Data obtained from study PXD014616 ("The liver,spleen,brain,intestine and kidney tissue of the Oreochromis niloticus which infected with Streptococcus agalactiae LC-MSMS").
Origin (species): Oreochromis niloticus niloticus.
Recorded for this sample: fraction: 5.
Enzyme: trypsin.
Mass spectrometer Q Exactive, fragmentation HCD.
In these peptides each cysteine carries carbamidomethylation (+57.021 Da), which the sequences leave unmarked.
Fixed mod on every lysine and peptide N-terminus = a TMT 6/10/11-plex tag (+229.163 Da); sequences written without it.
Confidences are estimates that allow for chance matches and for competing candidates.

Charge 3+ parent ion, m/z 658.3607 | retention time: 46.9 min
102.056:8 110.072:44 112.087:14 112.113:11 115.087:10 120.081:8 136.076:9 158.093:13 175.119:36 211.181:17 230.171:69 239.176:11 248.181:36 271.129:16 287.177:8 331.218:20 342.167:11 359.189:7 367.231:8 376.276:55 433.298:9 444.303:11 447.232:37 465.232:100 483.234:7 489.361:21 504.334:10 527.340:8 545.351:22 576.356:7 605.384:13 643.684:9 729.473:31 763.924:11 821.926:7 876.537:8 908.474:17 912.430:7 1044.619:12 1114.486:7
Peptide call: TITIALSDGGRPDNTGR - highly likely
Formula: C79[13C]4H142N25[15N]O29
Theoretical neutral mass: 1972.0541 Da
Intensity explained: 54%
Backbone bonds with an ion: 7 of 16
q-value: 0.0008
Source protein: Alanine--tRNA ligase (AARS1, A0A669C6C7)
Residues: 312-328
Neutral mass: 1972.060 Da
Ion assignments: 112.09 imm(R-NH3), 158.09 y1-NH3, 175.12 y1, 230.17 tag ion, 331.22 b1, 444.30 b2, 447.23 y4, 465.23 y9 2+, 483.23 int. RPDN, 527.34 b3-H2O, 545.35 b3, 729.47 b5, 763.92 b13 2+, 821.93 y16 2+, 912.43 y9-NH3, 1044.62 b8, 1114.49 y11-NH3